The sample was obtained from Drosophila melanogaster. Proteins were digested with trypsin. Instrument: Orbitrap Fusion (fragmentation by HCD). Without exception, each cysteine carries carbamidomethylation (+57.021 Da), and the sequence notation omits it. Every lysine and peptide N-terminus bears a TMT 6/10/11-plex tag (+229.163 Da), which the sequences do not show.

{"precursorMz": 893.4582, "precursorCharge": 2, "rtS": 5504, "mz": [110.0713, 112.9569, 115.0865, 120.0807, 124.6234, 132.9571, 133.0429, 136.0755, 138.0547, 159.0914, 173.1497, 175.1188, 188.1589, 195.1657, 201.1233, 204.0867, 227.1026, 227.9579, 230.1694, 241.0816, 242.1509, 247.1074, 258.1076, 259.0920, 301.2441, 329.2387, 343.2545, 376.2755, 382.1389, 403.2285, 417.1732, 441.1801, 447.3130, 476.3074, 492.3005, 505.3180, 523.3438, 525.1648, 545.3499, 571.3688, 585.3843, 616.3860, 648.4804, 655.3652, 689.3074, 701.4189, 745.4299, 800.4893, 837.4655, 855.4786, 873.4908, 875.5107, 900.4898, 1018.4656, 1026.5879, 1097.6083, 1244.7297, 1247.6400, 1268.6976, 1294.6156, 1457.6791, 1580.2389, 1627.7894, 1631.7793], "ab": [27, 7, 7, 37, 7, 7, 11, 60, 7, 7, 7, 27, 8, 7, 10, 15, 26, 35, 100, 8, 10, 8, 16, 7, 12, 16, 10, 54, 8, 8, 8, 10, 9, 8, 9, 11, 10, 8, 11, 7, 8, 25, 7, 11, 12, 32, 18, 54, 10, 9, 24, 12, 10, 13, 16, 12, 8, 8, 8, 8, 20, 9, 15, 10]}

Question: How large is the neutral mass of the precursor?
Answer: M = (m/z − 1.00728) × 2 = 1784.902 Da.

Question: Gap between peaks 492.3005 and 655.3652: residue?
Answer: The two peaks differ by 163.0647; this matches tyrosine (Y), residue mass 163.0633.

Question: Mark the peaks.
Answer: [(175.1188, "y1"), (689.3074, "y5"), (1018.4656, "y8"), (1294.6156, "y10"), (1457.6791, "y11"), (329.2387, "b1"), (492.3005, "b2"), (655.3652, "b3"), (855.4786, "b5"), (1097.6083, "b7"), (837.4655, "b5-18"), (301.2441, "a1"), (136.0755, "immonium Y"), (230.1694, "tag ion")]

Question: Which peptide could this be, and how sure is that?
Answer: VYYLSLEYYMGR
Reliability: confident

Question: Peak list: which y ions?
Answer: y1, y5, y8, y10 and y11.

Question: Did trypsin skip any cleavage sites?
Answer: Missed sites: 0.